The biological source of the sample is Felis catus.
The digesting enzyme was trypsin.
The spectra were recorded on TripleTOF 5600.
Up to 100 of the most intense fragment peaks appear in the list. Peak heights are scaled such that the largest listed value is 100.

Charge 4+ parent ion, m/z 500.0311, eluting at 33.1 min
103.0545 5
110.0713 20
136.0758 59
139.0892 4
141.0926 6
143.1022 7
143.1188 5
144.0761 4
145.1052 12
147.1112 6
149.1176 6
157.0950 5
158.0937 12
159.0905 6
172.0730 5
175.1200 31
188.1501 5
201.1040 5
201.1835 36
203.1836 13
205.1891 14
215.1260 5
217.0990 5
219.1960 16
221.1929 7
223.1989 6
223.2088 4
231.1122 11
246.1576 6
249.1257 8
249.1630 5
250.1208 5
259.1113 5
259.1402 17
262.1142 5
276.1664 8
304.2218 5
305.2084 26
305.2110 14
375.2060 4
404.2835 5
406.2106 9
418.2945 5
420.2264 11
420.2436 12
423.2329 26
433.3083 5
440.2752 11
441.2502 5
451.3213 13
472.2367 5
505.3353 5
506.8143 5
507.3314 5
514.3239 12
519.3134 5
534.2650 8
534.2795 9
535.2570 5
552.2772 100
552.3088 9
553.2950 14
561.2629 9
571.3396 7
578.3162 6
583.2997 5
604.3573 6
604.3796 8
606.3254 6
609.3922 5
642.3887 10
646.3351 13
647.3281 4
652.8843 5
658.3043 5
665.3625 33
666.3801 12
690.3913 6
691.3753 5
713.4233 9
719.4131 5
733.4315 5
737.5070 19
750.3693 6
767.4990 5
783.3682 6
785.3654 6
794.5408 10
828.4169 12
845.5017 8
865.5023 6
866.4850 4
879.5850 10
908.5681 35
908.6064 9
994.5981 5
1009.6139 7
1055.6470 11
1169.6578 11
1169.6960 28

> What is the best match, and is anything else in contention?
{"[iTRAQ8plex]-K[iTRAQ8plex]GNFNYIEFTR": 0.99}

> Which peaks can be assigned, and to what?
y_4 = 552.2772, imm. Y = 136.0758, b_3 = 908.5681, y_5 = 665.3625, y_1 = 175.1200, b_5 = 1169.6960, y_3 = 423.2329, b_1 = 737.5070, y_2-NH3 = 259.1402, whole tag = 305.2110, y_1-NH3 = 158.0937, y_6 = 828.4169, b_4 = 1055.6470, b_2 = 794.5408, y_3-NH3 = 406.2106, y_2 = 276.1664, y_4-H2O = 534.2650, y_4-NH3 = 535.2570, b_4-H2O^2 = 519.3134

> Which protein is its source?
EF-hand domain-containing protein (COX11, A0ABI7WII9), residues 307 to 317.